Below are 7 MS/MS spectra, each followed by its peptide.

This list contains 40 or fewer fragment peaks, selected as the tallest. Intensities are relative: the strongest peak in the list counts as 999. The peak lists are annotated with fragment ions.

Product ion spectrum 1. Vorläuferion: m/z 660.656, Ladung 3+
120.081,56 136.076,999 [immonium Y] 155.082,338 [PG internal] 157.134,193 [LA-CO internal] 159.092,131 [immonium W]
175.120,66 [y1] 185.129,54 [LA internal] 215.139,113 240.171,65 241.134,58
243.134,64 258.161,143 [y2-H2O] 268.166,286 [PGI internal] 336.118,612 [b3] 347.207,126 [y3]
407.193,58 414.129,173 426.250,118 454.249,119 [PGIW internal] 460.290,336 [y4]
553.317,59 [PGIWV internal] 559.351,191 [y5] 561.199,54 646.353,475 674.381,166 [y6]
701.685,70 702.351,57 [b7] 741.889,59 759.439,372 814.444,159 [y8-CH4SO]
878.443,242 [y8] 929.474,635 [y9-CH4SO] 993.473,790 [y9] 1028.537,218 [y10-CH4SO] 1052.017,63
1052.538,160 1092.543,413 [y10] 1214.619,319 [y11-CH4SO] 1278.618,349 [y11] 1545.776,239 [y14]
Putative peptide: GDYVPGIWVDGM[Oxidation]DVLATR
Posterior probability: 99%
Other contenders: none
Mods: oxidation on M12
Organism: Trichoplusia ni

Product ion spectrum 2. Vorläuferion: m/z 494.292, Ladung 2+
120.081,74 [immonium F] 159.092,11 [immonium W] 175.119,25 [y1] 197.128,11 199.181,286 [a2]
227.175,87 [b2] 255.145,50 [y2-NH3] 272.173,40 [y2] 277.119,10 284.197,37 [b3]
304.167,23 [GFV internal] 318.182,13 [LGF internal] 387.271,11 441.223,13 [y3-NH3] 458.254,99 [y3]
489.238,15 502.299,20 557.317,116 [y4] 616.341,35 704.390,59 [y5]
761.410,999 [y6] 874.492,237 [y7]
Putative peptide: ILGFVWPR
Posterior probability: 99%
Other contenders: none
Mods: none
Organism: Trichoplusia ni

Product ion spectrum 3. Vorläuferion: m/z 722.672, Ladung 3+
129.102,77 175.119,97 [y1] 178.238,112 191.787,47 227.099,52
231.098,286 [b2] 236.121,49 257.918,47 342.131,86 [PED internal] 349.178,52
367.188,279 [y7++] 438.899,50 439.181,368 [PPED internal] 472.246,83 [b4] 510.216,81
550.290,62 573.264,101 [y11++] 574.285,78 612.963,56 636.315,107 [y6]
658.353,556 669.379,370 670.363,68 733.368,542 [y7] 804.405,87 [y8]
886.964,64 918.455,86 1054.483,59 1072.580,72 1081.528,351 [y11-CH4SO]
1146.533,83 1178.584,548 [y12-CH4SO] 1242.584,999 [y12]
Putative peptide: TEIQSYTTPPEDAPSGM[Oxidation]VAR
Posterior probability: 90%
Other contenders: none
Mods: oxidation on M17

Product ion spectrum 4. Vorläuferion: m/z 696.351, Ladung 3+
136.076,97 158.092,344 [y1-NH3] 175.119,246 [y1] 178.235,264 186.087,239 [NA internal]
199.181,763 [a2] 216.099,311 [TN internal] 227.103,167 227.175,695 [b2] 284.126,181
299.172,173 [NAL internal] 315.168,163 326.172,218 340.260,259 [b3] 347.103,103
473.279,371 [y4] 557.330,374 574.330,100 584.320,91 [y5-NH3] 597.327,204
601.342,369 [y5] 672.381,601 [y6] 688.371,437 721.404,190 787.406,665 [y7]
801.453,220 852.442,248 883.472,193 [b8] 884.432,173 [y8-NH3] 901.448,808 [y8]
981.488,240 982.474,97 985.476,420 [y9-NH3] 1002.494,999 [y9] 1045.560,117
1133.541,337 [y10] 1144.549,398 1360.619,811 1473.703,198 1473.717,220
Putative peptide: LIILDEADAMTNDAQNALR
Posterior probability: 99%
Other contenders: none
Mods: none

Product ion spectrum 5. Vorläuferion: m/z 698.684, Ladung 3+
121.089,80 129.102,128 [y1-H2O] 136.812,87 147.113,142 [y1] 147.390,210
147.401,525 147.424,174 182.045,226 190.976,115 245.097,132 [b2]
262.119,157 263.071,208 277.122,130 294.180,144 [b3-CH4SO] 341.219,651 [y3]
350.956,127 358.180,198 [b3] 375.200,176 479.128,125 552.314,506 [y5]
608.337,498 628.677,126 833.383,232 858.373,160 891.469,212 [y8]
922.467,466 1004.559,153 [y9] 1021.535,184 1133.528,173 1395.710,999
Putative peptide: M[Oxidation]PIVM[Oxidation]SDGNIITHTPNPPK
Posterior probability: 90%
Other contenders: none
Mods: oxidation on M1 and oxidation on M5

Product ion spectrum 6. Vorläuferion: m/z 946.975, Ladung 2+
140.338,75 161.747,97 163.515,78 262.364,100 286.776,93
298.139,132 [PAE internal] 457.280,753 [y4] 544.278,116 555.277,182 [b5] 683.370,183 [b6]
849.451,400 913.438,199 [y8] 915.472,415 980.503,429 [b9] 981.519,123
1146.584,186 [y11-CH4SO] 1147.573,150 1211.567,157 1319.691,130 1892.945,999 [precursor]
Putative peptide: KPAEEKPAEPPM[Oxidation]DPNVK
Posterior probability: 90%
Other contenders: none
Mods: oxidation on M12
Organism: Trichoplusia ni

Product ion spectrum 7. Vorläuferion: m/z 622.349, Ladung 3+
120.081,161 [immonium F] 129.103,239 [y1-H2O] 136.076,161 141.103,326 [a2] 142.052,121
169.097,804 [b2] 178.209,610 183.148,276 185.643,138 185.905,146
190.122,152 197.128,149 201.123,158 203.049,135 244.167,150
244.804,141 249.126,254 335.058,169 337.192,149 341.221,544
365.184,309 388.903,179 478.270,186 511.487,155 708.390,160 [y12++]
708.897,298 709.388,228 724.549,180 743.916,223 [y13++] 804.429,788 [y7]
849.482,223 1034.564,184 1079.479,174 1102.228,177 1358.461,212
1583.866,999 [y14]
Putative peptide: APLPAPVWTKPFDAINK
Posterior probability: 90%
Other contenders: none
Mods: none

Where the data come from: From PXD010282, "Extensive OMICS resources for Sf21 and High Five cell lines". Species listed for the study: Spodoptera frugiperda and Trichoplusia ni. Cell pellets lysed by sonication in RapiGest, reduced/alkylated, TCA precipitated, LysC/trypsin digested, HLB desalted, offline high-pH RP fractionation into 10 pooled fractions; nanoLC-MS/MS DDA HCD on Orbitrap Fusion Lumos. Protease used: trypsin. Fragment m/z values are singly charged equivalents where a charge could be assigned, and as recorded otherwise.